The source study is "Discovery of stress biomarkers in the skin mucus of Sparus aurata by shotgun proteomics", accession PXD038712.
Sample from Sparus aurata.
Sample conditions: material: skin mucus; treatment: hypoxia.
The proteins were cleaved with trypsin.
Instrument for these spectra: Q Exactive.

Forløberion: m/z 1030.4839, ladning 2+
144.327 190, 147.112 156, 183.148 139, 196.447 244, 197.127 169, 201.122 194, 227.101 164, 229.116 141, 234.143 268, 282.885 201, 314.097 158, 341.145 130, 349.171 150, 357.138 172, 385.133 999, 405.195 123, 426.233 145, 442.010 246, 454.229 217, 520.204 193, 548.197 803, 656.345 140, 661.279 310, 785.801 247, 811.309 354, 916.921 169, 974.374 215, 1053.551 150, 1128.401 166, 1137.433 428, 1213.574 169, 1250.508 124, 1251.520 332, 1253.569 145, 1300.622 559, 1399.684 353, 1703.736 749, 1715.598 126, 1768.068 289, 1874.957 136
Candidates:
#1 DLKPENLLYYSMDEDSK 0.90
Elemental formula: C90H138N20O33S | Error: +3.7 ppm | Matched intensity: 30% | Backbone bonds with an ion: 9 of 16 | Order not fixed by the main ion series: D1-L2, P4-L7, S11-E14
Annotated peaks: y1 = 147.112, a2 = 201.122, b2 = 229.116, y2 = 234.143, PEN internal = 341.145, y3 = 349.171, PENL internal = 454.229, y7 = 811.309, y8 = 974.374, y9 = 1137.433, y10 = 1250.508, y14 = 1703.736